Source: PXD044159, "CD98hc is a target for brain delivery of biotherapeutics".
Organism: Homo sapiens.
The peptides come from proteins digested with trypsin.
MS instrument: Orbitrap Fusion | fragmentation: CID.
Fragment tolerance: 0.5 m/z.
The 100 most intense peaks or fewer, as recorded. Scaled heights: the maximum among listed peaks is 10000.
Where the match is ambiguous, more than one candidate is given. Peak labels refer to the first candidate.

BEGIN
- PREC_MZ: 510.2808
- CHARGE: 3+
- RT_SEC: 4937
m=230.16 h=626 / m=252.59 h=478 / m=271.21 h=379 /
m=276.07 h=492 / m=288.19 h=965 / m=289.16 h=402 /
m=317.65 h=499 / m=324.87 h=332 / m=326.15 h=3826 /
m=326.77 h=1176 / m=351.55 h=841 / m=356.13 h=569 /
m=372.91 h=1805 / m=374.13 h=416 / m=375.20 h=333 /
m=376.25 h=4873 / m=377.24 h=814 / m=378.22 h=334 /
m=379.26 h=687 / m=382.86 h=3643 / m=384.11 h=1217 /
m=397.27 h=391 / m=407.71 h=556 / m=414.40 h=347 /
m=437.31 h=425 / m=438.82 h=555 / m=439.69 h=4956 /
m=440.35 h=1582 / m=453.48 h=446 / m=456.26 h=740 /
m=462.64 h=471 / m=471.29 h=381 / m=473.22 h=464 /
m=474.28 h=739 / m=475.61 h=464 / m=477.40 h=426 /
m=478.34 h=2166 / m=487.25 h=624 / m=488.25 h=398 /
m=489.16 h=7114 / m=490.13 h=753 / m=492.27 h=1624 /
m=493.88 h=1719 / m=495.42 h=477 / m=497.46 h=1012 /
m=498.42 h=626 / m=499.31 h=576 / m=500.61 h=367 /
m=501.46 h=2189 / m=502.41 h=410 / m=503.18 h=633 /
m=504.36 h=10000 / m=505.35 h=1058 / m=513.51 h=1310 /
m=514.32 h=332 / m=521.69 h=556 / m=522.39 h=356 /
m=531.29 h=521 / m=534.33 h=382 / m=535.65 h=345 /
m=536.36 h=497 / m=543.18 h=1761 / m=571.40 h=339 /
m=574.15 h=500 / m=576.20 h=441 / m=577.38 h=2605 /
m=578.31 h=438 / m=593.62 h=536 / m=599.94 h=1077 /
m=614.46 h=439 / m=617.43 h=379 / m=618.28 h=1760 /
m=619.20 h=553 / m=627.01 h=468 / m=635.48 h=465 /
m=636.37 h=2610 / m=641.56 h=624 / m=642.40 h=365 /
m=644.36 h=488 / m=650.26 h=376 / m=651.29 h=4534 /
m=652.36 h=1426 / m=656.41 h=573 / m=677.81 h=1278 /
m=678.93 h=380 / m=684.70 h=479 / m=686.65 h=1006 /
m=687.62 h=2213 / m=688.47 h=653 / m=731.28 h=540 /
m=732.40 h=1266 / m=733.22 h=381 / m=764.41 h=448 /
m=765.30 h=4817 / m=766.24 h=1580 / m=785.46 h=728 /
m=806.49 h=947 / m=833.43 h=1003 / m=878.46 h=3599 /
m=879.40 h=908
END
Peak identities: 376.25 = y1; 504.36 = y2; 651.29 = y3; 326.15 = y3²⁺; 764.41 = y4; 382.86 = y4²⁺; 618.28 = b3; 765.30 = b4; 878.46 = b5; 439.69 = b5²⁺; 513.51 = b6²⁺; 577.38 = b7²⁺; 377.24 = y1 isotope; 505.35 = y2 isotope; 619.20 = b3 isotope; 652.36 = y3 isotope; 766.24 = b4 isotope; 879.40 = b5 isotope
Leading candidate: [TMT6plex]-EMQFLM[Oxidation]QK[TMT6plex]
Confidence: confident, 99%
Competing matches: none close
PTMs: a TMT 6/10/11-plex tag on the N-terminus, oxidation on M6 and a TMT 6/10/11-plex tag on K8 | Elemental formula: C62[13C]8H115N13[15N]2O18S2 | Calculated monoisotopic mass: 1527.8195 Da | Cleavages seen: 5 of 7 | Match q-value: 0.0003 | Taxon: Homo sapiens | Precursor neutral mass: 1527.821 Da | Residues whose order the peaks leave open: E1-Q3